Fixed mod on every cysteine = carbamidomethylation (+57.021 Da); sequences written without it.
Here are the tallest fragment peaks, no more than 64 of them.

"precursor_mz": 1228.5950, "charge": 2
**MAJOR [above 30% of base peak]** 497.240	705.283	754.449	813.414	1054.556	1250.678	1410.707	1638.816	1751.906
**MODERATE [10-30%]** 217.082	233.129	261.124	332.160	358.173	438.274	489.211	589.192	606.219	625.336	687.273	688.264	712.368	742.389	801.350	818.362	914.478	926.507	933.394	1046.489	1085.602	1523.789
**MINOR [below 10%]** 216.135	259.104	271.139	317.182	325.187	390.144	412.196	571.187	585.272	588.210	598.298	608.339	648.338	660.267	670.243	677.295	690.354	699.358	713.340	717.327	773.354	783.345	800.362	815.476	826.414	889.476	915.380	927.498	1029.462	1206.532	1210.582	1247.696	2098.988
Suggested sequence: SEMSGNVIDLCPVGALTSKPYAF
How sure: 99%
Chemical formula: C108H170N26O35S2 | Precursor mass error: -0.4 ppm | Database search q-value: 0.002 | Precursor neutral mass: 2455.175 Da | Specificity: one end was not made by the enzyme | Order not fixed by the main ion series: S1-E2, M3-N6, P12-V13, G14-A15, P20-F23
Marked peaks:
- y12, 1250.68
- y15, 1638.82
- y13, 1410.71
- y16, 1751.91
- y4, 497.24
- b7, 705.28
- y10, 1054.56
- y7, 813.41
- y5, 625.34
- b7-NH3, 688.26
- y14, 1523.79
- b6-NH3, 589.19
- PY internal, 261.12
- b8-NH3, 801.35
- PYA internal, 332.16
- y8, 926.51
- b10, 1046.49
- b9, 933.39
- b6, 606.22
- b2, 217.08
- b7-H2O, 687.27
- PY-CO internal, 233.13
- y6, 712.37
- PVGAL internal, 438.27
- b8, 818.36
- SGNV internal, 358.17
- MSGN internal, 390.14
- PVGA internal, 325.19
- b6-H2O, 588.21
- SGN internal, 259.10
- a7, 677.30
- GNV internal, 271.14
- b8-H2O, 800.36
- TSK internal, 317.18
- b10-NH3, 1029.46
- b9-H2O, 915.38
- SK internal, 216.14

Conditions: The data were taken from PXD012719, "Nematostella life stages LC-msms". Sample source (organism): Nematostella vectensis. The protease used was trypsin. The mass spectrometer used for acquisition was Q Exactive. Charge deconvolution was applied to those fragments whose charge was readable.